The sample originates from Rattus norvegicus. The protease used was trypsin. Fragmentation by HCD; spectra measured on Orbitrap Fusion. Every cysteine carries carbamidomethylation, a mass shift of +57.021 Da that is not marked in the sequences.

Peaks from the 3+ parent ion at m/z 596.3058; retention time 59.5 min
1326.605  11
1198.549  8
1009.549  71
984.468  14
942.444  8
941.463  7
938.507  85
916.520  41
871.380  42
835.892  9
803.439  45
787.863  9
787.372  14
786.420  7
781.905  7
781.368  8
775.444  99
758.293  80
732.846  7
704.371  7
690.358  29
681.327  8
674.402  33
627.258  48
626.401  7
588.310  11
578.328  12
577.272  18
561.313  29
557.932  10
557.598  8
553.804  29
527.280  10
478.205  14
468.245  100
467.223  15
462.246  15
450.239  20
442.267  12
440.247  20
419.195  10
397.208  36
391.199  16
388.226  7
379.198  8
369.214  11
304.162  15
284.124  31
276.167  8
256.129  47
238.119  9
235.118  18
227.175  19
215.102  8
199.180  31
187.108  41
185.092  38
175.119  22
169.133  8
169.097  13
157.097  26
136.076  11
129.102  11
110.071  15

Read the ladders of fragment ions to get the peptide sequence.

The precursor ion at m/z 596.3058 carries charge 3+, so its neutral mass is 1785.896 Da.

Series: y; read from: C-terminus; start: water plus a proton (19.018):
y1 175.119: +156.101 = R
y2 304.162: +129.043 = E
y3 467.223: +163.061 = Y
y4 627.258: +160.035 = C(+57.02)
y5 758.293: +131.035 = M
y6 871.380: +113.087 = L/I
y7 984.468: +113.088 = L/I
y9 1198.549: +214.081 = a gap consistent with D + V
y10 1326.605: +128.056 = Q
Difference between MH+ and the last y ion: 460.30 = unidentified residues

b series from the N-terminal end, starting value H+ (1.007):
b2 227.175: +226.168 = maybe L/I + L/I
b 704.371: +477.196 = unidentified residues
b 803.439: +99.068 = V
b 916.520: +113.081 = L/I

Joining the ladders at b 227.175 and y 1326.605: 234.13 = a gap consistent with H + P
Joining the ladders at b 704.371 and y 1198.549: 115.01 = D

Partial sequence: <226.168><234.13>QDVLLMCYER. L = Leu or Ile.

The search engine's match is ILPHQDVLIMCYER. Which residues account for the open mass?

- IL: calculated 226.168, observed 226.168
- PH: calculated 234.112, observed 234.13
Whole peptide: calculated 1785.891 Da, measured 1785.896.

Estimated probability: 99%
Peak identities: 110.071 imm. H, 136.076 imm. Y, 175.119 y1, 199.180 a2, 227.175 b2, 304.162 y2, 467.223 y3, 478.205 internal-PHQD, 577.272 internal-PHQDV, 627.258 y4, 690.358 internal-PHQDVL, 704.371 b6, 758.293 y5, 775.444 a7, 786.420 b7-NH3, 803.439 b7, 871.380 y6, 916.520 b8, 984.468 y7, 1198.549 y9, 1326.605 y10